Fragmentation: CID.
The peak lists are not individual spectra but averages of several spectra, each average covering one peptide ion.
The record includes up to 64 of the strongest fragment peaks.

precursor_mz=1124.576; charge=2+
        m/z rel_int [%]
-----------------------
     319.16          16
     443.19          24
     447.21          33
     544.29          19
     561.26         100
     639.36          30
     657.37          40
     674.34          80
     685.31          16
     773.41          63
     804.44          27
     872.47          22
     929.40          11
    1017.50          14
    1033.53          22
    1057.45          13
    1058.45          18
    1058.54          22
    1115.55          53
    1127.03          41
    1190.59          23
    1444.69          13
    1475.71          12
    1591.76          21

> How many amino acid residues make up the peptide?
The peptide has 21 residues.

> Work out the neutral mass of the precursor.
2247.137 Da, from (m/z − 1.00728) × 2.

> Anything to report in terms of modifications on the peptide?
No modifications to list.

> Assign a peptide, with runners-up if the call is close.
TLLESIFNNTGGEVVINQDGK, high

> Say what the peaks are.
y3 at 319.16 | y4 at 447.21 | b5 at 544.29 | y5 at 561.26 | b6-H2O at 639.36 | b6 at 657.37 | y6 at 674.34 | y7 at 773.41 | b7 at 804.44 | y8 at 872.47 | y19++ at 1017.50 | y10 at 1058.54 | y11 at 1115.55 | b11 at 1190.59 | y14 at 1444.69 | b14 at 1475.71 | y15 at 1591.76

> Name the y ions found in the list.
y3, y4, y5, y6, y7, y8, y10, y11, y14, y15 and y19.

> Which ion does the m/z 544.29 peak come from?
At m/z 544.29: b5, corresponding to the first 5 residues (TLLES), charge 1+.

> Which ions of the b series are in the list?
b5, b6, b7, b11 and b14.